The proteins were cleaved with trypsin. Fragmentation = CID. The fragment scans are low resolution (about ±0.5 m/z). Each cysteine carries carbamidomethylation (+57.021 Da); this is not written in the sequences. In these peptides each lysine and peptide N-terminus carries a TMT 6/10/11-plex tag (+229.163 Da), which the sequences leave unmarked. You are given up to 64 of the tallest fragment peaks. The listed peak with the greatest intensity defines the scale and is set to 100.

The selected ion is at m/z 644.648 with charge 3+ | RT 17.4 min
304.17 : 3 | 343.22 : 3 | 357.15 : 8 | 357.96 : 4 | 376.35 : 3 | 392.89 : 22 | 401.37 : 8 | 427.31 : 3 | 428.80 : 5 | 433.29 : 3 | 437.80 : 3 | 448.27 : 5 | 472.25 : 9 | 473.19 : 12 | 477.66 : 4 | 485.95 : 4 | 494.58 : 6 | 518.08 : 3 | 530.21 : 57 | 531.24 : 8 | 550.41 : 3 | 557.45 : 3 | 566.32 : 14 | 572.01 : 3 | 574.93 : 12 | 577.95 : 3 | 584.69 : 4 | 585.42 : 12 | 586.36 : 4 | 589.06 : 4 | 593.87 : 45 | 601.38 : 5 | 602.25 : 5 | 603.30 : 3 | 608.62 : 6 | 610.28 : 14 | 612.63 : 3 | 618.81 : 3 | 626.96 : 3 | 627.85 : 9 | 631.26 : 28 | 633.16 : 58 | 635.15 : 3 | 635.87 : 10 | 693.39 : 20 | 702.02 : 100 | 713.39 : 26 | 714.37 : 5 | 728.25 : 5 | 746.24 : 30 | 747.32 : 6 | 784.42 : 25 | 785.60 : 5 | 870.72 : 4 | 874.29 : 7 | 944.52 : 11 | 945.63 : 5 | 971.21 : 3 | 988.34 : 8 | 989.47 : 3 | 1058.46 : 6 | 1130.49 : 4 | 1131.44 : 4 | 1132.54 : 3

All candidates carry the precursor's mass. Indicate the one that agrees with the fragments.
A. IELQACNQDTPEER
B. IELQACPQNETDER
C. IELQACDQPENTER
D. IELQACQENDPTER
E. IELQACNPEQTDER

Option A.

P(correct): 0.99
Fragment assignments:
b10^2+ 702.02
y4 530.21
b8^2+ 593.87
y6 746.24
y5 631.26
b4 713.39
b5 784.42
b5^2+ 392.89
y10^2+ 610.28
y9^2+ 574.93
b3 585.42
b6 944.52
b2 472.25
y4 M+1 531.24
y8 988.34
y7 874.29
b7 1058.46
y6 M+1 747.32
y6-18 728.25
b4 M+1 714.37
b6 M+1 945.63
b5 M+1 785.60
y9-17 1131.44
b3 M+1 586.36
b1 343.22
y9-17 M+1 1132.54
y8 M+1 989.47
y2 304.17
y7^2+ 437.80
y3 433.29